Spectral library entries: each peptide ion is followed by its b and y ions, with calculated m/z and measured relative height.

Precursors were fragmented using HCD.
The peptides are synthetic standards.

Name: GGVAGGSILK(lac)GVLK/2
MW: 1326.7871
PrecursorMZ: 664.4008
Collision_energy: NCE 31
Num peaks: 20
115.050 16 b_2
147.113 931 y_1
214.119 999 b_3
260.197 288 y_2
285.156 203 b_4
342.177 48 b_5
416.287 231 y_4
421.789 39 y_7++
465.305 103 y_8++
485.272 85 b_11++
599.315 23 b_8
616.403 676 y_5
712.399 61 b_9
729.487 220 y_6
842.571 65 y_7
929.603 201 y_8
986.624 288 y_9
1043.646 629 y_10
1068.605 21 b_12
1114.683 401 y_11

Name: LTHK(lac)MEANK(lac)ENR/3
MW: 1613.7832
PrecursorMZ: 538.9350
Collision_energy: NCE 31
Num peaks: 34
145.085 1 y_2++
175.119 272 y_1
209.606 8 y_3++
215.139 46 b_2
276.661 105 b_4++
289.162 726 y_2
309.664 253 y_4++
342.181 67 b_5++
352.198 134 b_3
366.685 99 y_5++
402.204 53 y_6++
406.702 197 b_6++
418.204 999 y_3
442.221 83 b_7++
466.725 9 y_7++
499.242 8 b_8++
532.245 19 y_8++
552.314 399 b_4
599.300 96 b_9++
618.321 734 y_4
632.304 10 y_9++
683.354 282 b_5
700.833 40 y_10++
720.843 4 b_11++
732.363 633 y_5
751.357 33 y_11++
803.401 284 y_6
812.397 278 b_6
883.434 180 b_7
932.443 81 y_7
997.477 160 b_8
1063.484 16 y_8
1197.593 5 b_9
1263.600 24 y_9

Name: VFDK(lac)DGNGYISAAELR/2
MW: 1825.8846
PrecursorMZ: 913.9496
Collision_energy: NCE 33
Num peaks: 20
175.119 408 y_1
247.144 191 b_2
288.203 470 y_2
362.171 144 b_3
417.246 196 y_3
488.283 252 y_4
559.320 226 y_5
562.287 49 b_4
646.352 999 y_6
677.314 64 b_5
734.336 28 b_6
759.436 634 y_7
848.378 27 b_7
922.499 208 y_8
979.521 538 y_9
1093.564 136 y_10
1150.585 546 y_11
1265.612 502 y_12
1465.728 54 y_13
1580.755 74 y_14

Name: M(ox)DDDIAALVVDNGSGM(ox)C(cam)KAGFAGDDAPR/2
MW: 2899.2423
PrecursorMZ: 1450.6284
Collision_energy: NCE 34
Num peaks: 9
175.119 274 y_1
272.172 622 y_2
343.209 999 y_3
458.236 507 y_4
630.284 638 y_6
701.321 646 y_7
848.390 268 y_8
905.411 669 y_9
976.448 414 y_10

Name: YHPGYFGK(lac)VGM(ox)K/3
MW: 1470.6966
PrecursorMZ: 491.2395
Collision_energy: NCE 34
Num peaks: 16
147.113 318 y_1
225.623 83 y_4++
294.148 158 y_2
301.130 999 b_2
325.681 61 y_5++
351.170 916 y_3
398.182 47 b_3
427.726 60 y_7++
450.238 774 y_4
455.204 190 b_4
618.267 406 b_5
650.354 170 y_5
707.376 405 y_6
765.336 108 b_6
822.357 102 b_7
1022.473 134 b_8